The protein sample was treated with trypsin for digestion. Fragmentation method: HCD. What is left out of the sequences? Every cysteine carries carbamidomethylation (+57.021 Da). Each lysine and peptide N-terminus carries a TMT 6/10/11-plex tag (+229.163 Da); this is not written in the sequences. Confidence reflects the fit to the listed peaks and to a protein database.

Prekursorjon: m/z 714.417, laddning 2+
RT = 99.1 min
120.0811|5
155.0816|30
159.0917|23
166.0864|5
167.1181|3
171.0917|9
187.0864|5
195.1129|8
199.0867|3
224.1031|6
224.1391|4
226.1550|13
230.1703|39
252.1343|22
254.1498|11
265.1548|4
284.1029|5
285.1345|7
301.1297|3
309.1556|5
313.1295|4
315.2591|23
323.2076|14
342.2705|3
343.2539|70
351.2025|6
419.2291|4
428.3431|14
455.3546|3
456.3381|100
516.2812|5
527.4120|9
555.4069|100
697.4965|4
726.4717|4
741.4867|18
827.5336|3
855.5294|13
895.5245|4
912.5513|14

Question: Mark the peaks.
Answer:
166.0864: y1
265.1548: y2
419.2291: y4
516.2812: y5
343.2539: b1
456.3381: b2
555.4069: b3
741.4867: b4
855.5294: b5
912.5513: b6
895.5245: b6-NH3
315.2591: a1
428.3431: a2
527.4120: a3
827.5336: a5
155.0816: internal-GP
167.1181: internal-PP-CO
195.1129: internal-PP
252.1343: internal-GPP
254.1498: internal-PGV
301.1297: internal-WN
309.1556: internal-GPPG
351.2025: internal-PPGV
120.0811: Imm-F
159.0917: Imm-W
230.1703: whole tag

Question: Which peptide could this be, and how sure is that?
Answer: LIVWNGPPGVF
How sure: confident

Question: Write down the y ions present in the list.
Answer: y1, y2, y4 and y5.

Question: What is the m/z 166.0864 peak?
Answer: Peak at m/z 166.0864, assigned y1: the last residue (F), charge 1+.